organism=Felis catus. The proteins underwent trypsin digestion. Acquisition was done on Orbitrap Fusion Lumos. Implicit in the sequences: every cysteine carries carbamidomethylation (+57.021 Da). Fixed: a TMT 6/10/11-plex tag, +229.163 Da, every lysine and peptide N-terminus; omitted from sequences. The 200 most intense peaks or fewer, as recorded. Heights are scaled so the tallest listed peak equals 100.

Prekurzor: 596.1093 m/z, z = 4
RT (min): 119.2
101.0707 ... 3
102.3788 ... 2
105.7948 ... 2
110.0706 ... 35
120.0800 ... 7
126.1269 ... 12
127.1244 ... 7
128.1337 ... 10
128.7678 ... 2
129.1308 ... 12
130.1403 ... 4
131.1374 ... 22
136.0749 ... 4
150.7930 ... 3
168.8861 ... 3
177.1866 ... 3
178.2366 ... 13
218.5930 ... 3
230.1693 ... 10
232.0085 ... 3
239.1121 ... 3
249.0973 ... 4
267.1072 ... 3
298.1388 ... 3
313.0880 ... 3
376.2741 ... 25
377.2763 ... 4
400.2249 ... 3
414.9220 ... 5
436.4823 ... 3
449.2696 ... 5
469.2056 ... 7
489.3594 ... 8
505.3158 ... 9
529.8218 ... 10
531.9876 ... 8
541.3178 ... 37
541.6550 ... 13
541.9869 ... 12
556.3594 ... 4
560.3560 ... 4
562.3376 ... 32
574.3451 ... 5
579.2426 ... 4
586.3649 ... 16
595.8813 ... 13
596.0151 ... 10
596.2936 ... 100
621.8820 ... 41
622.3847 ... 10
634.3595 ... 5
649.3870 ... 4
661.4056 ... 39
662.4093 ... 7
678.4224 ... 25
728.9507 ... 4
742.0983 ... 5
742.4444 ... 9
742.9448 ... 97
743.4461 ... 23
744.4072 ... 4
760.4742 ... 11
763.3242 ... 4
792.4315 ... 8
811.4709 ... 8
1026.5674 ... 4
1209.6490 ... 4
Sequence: SKPWTLALEHVVGEK
Confidence: confident
Modifications: only the fixed ones; Formula: C102[13C]12H184N23[15N]3O28; Share of listed intensity explained: 68%; Bonds covered: 10 of 14; Order not shown by the fragments: S1-T5
Fragment ions: imm H (110.0706); tag reporter (126.1269); tag reporter (127.1244); tag reporter (128.1337); tag reporter (129.1308); tag reporter (130.1403); tag reporter (131.1374); tag ion (230.1693); int(EH-28) (239.1121); int(EH-18) (249.0973); int(EH) (267.1072); y1 (376.2741); y1+i (377.2763); y6^2 (449.2696); y2 (505.3158); b5^2 (529.8218); b10^3 (541.3178); b10^3+i (541.6550); b10^3+2i (541.9869); y3 (562.3376); b11^3 (574.3451); b6^2 (586.3649); b7^2 (621.8820); b7^2+i (622.3847); y4 (661.4056); y4+i (662.4093); b8^2 (678.4224); int(KPWT) (742.4444); b9^2 (742.9448); b9^2+i (743.4461); y5 (760.4742); b10^2 (811.4709); y7 (1026.5674)